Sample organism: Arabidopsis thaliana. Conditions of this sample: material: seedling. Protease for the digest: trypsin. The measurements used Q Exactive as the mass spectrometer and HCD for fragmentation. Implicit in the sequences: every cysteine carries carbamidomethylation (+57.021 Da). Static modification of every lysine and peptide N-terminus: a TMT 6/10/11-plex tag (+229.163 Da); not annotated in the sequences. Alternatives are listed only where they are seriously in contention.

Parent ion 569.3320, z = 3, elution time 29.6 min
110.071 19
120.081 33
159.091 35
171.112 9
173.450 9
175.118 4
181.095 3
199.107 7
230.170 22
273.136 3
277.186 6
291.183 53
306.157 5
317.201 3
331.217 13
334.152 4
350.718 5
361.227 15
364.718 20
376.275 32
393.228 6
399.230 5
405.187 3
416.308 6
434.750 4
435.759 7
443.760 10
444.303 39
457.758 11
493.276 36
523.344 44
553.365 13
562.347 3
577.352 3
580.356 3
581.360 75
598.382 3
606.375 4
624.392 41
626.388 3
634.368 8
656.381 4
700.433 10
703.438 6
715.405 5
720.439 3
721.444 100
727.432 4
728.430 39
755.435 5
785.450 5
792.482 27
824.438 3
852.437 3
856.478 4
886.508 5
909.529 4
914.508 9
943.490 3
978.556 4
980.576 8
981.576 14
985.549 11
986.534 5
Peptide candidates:
- TIHFWAPTFK 0.99
Monoisotopic mass: 1704.9757 Da; Matched intensity: 82%; Neutral mass: 1704.974 Da
Peaks accounted for:
y4	721.44
b3	581.36
b3²⁺	291.18
y2	523.34
y3	624.39
b2	444.30
b4	728.43
b6²⁺	493.28
W immonium	159.09
F immonium	120.08
y1	376.28
y5	792.48
tag ion	230.17
b4²⁺	364.72
H immonium	110.07
y4²⁺	361.23
a3	553.37
b1	331.22
b6	985.55
b5²⁺	457.76
a4	700.43
b5	914.51
int PT-CO	171.11
int PT	199.11
y4-H2O	703.44
a2	416.31
a5	886.51
int FW-CO	306.16
y3-H2O	606.38
int FW	334.15
y6	978.56
int PT-H2O	181.10